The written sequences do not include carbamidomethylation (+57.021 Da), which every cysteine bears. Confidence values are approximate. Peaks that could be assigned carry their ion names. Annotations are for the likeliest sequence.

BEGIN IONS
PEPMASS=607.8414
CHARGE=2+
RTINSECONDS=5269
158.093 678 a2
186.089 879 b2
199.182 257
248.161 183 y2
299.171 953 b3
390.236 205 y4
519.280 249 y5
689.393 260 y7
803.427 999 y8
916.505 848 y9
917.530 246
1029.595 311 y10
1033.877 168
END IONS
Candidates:
- NALINAVEAATK | 0.99
Modified residues: none
Molecular formula: C52H91N15O18
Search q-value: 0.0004
Protein's organism: Hypsibius exemplaris
Measured neutral mass: 1213.668 Da

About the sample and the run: The study's record names Ramazzottius varieornatus and Hypsibius exemplaris. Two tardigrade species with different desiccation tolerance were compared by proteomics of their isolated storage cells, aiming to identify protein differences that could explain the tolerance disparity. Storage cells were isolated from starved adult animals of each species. Experimental condition: material: storage cells; treatment: starved 48 h. Proteolytic enzyme: trypsin. The mass spectrometer used was Orbitrap Exploris 480, with HCD as the fragmentation method.